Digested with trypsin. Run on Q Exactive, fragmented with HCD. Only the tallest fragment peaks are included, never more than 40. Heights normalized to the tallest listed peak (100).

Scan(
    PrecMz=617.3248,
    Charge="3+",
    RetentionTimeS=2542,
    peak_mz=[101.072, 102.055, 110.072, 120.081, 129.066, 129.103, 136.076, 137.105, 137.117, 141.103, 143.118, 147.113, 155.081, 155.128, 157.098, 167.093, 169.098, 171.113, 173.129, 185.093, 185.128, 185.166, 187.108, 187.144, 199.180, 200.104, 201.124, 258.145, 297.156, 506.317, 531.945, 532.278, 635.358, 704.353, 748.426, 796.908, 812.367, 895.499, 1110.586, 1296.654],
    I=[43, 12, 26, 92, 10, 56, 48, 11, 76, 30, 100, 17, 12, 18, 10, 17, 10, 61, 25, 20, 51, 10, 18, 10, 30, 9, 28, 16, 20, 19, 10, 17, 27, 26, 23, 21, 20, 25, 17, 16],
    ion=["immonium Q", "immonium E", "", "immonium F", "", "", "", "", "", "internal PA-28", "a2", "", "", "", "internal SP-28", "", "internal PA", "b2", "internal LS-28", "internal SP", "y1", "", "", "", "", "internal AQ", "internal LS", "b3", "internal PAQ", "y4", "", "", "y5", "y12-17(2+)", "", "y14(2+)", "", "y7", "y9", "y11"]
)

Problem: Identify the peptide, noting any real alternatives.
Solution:
  GLSPAQADSQFLENAK(+8.01)R(+10.01) (high)

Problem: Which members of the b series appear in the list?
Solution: b2 and b3.

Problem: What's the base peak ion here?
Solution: The peak at m/z 143.118 comes from a2, that is, the first 2 residues (GL), charge 1+, minus CO.

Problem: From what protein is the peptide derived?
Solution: Band 4.1-like protein 2 (EPB41L2, O43491, Homo sapiens), residues 384 to 400.

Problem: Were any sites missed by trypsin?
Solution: No missed cleavages.